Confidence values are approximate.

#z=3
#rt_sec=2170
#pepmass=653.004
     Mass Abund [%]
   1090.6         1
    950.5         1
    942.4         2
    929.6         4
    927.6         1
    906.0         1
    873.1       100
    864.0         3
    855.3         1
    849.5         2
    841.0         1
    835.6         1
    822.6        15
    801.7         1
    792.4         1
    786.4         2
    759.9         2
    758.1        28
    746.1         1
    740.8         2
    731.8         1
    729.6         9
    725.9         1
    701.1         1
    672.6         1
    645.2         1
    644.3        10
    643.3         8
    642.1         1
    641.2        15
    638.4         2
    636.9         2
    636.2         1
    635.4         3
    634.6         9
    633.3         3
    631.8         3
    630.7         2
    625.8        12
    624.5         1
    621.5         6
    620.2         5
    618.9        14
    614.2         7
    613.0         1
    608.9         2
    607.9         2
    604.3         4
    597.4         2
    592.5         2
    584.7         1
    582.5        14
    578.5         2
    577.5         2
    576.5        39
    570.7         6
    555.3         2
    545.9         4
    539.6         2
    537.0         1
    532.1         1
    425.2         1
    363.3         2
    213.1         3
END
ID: VLTEGGSC(cam)VLM(ox)SHLGRPK (99%)
Modified residues: carbamidomethylation on C8 and oxidation on M11; Theoretical neutral mass: 1955.9921 Da; Matched intensity: 53%; Backbone bonds with an ion: 7 of 17; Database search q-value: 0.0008
Fragment matches: 729.6 [y13++], 758.1 [y14++], 822.6 [y15++], 873.1 [y16++], 929.6 [y17++], 620.2 [y17+++], 213.1 [b2+], 644.3 [b7+], 625.8 [b12++], 864.0 [y16-H2O++], 582.5 [b11++ or y16+++], 645.2 [b7+ isotope]

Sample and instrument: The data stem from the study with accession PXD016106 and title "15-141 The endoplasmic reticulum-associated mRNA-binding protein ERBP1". Derived from Trypanosoma brucei. Recorded for this sample: material: bloodstream-form cells, affinity-purified protein complexes; extract: tandem affinity purification eluate. Peptides were generated by digestion with trypsin. MS/MS on LTQ Orbitrap, fragmentation by CID. Expect fragment mass errors of up to 0.5 m/z.